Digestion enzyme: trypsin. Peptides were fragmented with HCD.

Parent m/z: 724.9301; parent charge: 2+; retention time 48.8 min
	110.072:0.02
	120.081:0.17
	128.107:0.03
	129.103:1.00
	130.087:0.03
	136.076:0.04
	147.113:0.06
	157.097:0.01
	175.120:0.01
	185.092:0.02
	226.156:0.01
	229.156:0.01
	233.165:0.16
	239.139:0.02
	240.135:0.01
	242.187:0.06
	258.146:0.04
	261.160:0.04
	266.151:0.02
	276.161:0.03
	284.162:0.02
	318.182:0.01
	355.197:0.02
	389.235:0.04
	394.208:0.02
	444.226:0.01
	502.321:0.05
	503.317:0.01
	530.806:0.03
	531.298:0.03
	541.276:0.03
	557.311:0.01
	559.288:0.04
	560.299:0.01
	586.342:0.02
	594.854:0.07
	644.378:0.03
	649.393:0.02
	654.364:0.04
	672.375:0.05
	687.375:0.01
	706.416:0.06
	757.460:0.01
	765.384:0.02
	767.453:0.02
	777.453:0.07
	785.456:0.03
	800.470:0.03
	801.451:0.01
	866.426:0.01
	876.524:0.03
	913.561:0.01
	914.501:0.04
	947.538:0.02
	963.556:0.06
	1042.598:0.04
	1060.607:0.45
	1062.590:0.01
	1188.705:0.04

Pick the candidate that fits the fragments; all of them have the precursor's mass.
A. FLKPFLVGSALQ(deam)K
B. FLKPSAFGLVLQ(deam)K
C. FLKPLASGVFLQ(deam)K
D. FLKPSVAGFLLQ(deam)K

Candidate D, FLKPSVAGFLLQ(deam)K. b and y ions matched in the spectrum: 8 for A, 10 for B, 10 for C and 12 for D.

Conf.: very high, 99%
Labelled peaks: 147.11 (y(1)), 502.32 (y(4)), 649.39 (y(5)), 706.42 (y(6)), 777.45 (y(7)), 876.52 (y(8)), 963.56 (y(9)), 1188.71 (y(11)), 594.85 (y(11)^2), 261.16 (b(2)), 800.47 (b(8)), 947.54 (b(9)), 129.10 (y(1)-H2O), 130.09 (y(1)-NH3), 258.15 (y(2)-H2O), 586.34 (y(11)-NH3^2), 233.17 (a(2)), 157.10 (int(PS-CO)), 185.09 (int(PS)), 226.16 (int(KP)), 242.19 (int(LK)), 266.15 (int(PSV-H2O)), 284.16 (int(PSV)), 318.18 (int(GFL)), 355.20 (int(PSVA)), 559.29 (int(PSVAGF)), 120.08 (F immonium)